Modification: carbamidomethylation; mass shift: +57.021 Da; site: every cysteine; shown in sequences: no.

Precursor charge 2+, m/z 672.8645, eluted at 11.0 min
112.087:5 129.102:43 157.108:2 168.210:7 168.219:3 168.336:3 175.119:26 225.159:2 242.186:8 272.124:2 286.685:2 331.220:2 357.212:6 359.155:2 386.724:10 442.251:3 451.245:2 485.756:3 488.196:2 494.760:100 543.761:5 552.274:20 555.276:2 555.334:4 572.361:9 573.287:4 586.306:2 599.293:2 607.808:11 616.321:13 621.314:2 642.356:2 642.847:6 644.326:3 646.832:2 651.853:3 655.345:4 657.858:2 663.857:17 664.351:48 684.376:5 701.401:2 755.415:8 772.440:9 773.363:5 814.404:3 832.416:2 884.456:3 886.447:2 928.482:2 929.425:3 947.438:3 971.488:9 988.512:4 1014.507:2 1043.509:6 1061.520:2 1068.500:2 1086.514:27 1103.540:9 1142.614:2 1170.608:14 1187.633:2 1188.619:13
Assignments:
- y1, 175.12
- y2, 331.22
- y4, 572.36
- y5, 701.40
- y6, 772.44
- y6^2, 386.72
- y7^2, 451.25
- y8, 988.51
- y8^2, 494.76
- y9, 1103.54
- y9^2, 552.27
- y10^2, 616.32
- b2, 242.19
- b3, 357.21
- b5, 573.29
- b6, 644.33
- b7, 773.36
- b8, 886.45
- b9, 1014.51
- b10, 1170.61
- y1-H2O, 157.11
- y3-NH3, 442.25
- y4-NH3, 555.33
- y5-NH3, 684.38
- y6-NH3, 755.42
- y7-NH3, 884.46
- y8-NH3, 971.49
- y8-H2O^2, 485.76
- y9-NH3, 1086.51
- y9-NH3^2, 543.76
- y10-NH3^2, 607.81
- b2-NH3, 225.16
- b5-H2O, 555.28
- a10, 1142.61
- prec-H2O^2, 663.86
- prec-NH3^2, 664.35
- immonium R-NH3, 112.09
Interpretation: LKDSEAELQRR, probability 0.99
Chemical formula: C55H97N19O20; Monoisotopic mass: 1343.7157 Da; Precursor mass error: -1.0 ppm; Intensity explained: 76%; Cleavages seen: 10 of 10; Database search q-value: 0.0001; Protein's organism: Homo sapiens; Precursor neutral mass: 1343.714 Da; Stretches of unproven order: none

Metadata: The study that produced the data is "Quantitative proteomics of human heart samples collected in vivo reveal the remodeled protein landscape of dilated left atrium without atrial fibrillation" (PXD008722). The specimen is from Homo sapiens. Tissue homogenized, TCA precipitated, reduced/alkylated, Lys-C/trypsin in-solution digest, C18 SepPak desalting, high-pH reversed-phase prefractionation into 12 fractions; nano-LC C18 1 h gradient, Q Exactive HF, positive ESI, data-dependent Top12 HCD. Recorded for this sample: material: right atrium biopsy; clinical group: mitral valve regurgitation; fraction: 12. The proteins underwent trypsin digestion. Fragmentation | HCD.